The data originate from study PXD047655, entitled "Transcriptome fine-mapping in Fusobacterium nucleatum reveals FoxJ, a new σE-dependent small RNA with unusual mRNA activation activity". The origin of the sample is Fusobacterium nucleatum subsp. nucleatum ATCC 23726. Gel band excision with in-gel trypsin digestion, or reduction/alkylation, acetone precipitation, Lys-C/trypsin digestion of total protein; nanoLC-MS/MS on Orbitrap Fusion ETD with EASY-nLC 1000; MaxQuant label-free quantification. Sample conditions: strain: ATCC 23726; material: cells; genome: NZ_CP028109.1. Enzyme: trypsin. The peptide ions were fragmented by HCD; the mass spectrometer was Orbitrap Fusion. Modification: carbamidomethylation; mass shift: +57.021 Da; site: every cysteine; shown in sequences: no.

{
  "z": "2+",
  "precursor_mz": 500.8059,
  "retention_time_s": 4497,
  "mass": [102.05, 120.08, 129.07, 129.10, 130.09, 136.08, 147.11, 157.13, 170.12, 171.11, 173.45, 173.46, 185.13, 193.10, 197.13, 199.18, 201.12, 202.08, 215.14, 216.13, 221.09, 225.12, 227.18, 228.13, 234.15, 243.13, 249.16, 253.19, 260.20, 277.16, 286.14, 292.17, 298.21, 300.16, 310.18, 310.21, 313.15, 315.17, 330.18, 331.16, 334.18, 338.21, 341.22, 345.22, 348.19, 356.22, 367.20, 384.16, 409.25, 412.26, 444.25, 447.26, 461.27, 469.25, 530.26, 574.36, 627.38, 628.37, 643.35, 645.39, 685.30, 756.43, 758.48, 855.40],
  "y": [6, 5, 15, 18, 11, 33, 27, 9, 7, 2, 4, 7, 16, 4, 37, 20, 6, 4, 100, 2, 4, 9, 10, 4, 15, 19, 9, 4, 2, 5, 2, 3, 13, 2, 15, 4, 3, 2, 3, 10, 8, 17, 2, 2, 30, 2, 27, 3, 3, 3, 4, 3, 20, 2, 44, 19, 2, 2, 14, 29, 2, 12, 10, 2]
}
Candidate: EIIALINSK
Probability: 99%
Mods: none
Theoretical neutral mass: 999.5964 Da
Precursor error: +0.8 ppm
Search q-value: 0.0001
Protein's organism: Fusobacterium nucleatum
Residues the ladder does not order: E1-I2
Fragment annotation:
- a2+, 215.14
- y3+, 348.19
- y6+, 645.39
- y1+, 147.11
- y4+, 461.27
- int II-CO, 199.18
- y5+, 574.36
- b2+, 243.13
- y1-H2O+, 129.10
- b3-H2O+, 338.21
- int IA, 185.13
- y2+, 234.15
- int IIA, 298.21
- y1-NH3+, 130.09
- y3-NH3+, 331.16
- int II, 227.18
- y7+, 758.48
- int IA-CO, 157.13
- b2-H2O+, 225.12
- a1+, 102.05
- int IN, 228.13
- y4-NH3+, 444.25
- int NS, 202.08
- y3-H2O+, 330.18
- b4-H2O+, 409.25
- int ALIN, 412.26
- int LIN, 341.22
- int INS, 315.17
- b3+, 356.22
- y2-H2O+, 216.13
- y6-H2O+, 627.38
- y6-NH3+, 628.37
Another precursor seems to contribute: EILIYGYK, charge 2, m/z 499.78; its peaks: y2+ 310.18, y3+ 367.20, y4+ 530.26, y5+ 643.35, y6+ 756.43